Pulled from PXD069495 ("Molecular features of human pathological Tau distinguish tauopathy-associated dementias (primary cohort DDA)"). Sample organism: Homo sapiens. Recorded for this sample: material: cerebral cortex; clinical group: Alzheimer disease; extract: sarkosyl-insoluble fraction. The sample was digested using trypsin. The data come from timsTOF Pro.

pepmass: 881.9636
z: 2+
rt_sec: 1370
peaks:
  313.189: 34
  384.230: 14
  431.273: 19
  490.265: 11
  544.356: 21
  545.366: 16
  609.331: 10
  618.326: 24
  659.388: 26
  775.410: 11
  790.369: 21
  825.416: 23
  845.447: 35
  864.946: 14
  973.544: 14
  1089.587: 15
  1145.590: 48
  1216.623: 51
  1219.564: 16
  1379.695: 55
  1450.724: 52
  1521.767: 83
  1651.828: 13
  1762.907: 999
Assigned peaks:
m/z 431.27: y3 +QKR
m/z 544.36: y4 +I
m/z 659.39: y5 +D
m/z 845.45: y7 +AD
m/z 973.54: y8 +K
m/z 1145.59: y10 +GD
m/z 1216.62: y11 +A
m/z 1379.70: y12 +Y
m/z 1450.72: y13 +A
m/z 1521.77: y14 +A
m/z 825.42: y15(2+) +Q
m/z 313.19: b3 +LQA
m/z 384.23: b4 +A
m/z 618.33: b6 +YA
m/z 790.37: b8 +GD
m/z 1219.56: b12
m/z 1762.91: parent
Proposed peptide: LQAAYAGDKADDIQKR (prob. 0.99)
Mods: none | Elemental formula: C75H123N23O26 | Calculated mass: 1761.9010 Da | Precursor error: +6.6 ppm | Share of listed intensity explained: 94% | Cleavages seen: 11 of 15 | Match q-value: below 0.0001 | Protein: Spectrin beta chain, non-erythrocytic 1 (SPTBN1, Q01082) | Species: Homo sapiens | Observed mass: 1761.913 Da | Residues the ladder does not order: G7-D8, A10-D11, Q14-R16